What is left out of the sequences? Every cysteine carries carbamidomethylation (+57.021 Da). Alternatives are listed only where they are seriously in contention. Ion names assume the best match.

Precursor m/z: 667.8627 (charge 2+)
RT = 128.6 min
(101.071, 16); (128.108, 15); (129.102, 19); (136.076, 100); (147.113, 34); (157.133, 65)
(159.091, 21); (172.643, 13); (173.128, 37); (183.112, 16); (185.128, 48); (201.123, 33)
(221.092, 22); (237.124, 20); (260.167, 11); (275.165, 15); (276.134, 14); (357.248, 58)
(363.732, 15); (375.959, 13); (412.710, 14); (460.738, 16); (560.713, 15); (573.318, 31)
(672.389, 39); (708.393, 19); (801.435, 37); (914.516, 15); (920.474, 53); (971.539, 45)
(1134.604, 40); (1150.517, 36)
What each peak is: 147.113: y_1, 357.248: y_3, 573.318: y_5, 672.389: y_6, 801.435: y_7, 914.516: y_8, 971.539: y_9, 1134.604: y_10, 201.123: b_2, 129.102: y_1-18, 183.112: b_2-18, 173.128: a_2, 221.092: YG internal, 136.076: Imm-Y
Rank 1: VTYGLEVSEPLK, confident
Chemical formula: C61H99N13O20
Precursor mass error: -1.6 ppm
Matched intensity: 56%
Backbone bonds with an ion: 8 of 11
Source protein: Serpin domain-containing protein (LOC112295717, A9U199)
Residues: 280-291
Protein's organism: Physcomitrium patens
Order taken from the database: V1-T2, S8-E9, P10-L11

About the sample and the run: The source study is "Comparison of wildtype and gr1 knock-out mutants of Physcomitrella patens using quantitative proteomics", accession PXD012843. Sample origin: Physcomitrium patens. 15N metabolic labelling of protonema, mill homogenisation, SDS extraction, FASP tryptic digestion; nanoLC C18 50 cm gradient on Q Exactive Plus, positive mode, top-12 HCD data-dependent acquisition. Experimental condition: material: protonema; treatment: low light; mixed genotypes: wild type background (plastid roGFP2 sensor line) and gr1 knockout. Cleavage enzyme: trypsin. Fragment ions were generated by HCD.